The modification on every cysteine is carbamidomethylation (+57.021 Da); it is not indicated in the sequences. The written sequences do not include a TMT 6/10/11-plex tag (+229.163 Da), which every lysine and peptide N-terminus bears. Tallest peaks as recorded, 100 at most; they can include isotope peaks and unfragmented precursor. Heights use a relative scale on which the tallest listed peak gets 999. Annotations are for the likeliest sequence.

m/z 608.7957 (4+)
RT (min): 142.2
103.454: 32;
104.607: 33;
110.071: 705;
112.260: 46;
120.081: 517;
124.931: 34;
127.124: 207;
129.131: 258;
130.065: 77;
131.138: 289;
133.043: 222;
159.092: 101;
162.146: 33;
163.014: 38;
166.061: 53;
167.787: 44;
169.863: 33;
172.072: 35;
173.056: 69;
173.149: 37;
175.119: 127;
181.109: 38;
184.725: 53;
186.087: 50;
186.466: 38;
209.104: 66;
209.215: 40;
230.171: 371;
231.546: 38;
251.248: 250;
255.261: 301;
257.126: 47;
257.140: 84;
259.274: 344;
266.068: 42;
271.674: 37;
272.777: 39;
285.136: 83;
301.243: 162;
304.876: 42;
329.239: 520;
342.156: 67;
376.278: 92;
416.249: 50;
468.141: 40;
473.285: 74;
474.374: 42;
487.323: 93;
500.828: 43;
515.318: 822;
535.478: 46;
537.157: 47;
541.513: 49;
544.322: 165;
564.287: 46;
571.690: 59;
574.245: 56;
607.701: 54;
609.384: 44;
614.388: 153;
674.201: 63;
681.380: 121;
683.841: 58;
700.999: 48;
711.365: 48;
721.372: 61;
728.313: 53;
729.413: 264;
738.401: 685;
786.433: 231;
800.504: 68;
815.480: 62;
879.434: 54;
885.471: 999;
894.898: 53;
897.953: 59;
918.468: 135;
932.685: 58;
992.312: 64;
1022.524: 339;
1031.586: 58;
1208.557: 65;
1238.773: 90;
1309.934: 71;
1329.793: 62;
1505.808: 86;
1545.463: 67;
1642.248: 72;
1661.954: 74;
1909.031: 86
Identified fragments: 175.119 y(1); 473.285 y(4); 544.322 y(5); 681.380 y(6); 738.401 y(7); 885.471 y(8); 1022.524 y(9); 329.239 b(1); 515.318 b(2); 614.388 b(3); 729.413 b(4); 786.433 b(5); 1208.557 b(8); 721.372 y(7)-NH3; 301.243 a(1); 487.323 a(2); 173.056 internal-DG; 181.109 internal-AH-CO; 186.087 internal-AN; 209.104 internal-AH; 257.126 internal-ANA; 257.140 internal-HF-CO; 285.136 internal-HF; 342.156 internal-HFG; 110.071 imm. H; 120.081 imm. F; 133.043 imm. C(cam); 159.092 imm. W; 230.171 whole tag; 127.124 reporter ion; 129.131 reporter ion; 131.138 reporter ion
Candidate: VWVDGCFDMAHFGHANAIR, near certain
Chemical formula: C106[13C]4H159N30[15N]O28S2
Monoisotopic mass: 2431.1517 Da
Share of listed intensity explained: 68%
Measured neutral mass: 2431.154 Da
Stretches of unproven order: C6-D8, M9-A10, N16-I18

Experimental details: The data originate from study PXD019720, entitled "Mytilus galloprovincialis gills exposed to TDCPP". Sampled organism(s): Mytilus galloprovincialis. Recorded for this sample: run type: fraction series; material: gills; mixed conditions: control, solvent control (acetone) and TDCPP 10 µg/L at 7 and 28 days; extract: high pH reversed-phase peptide fraction; fraction: fraction 6. Proteolytic enzyme: trypsin. MS/MS acquired on LTQ Orbitrap Elite.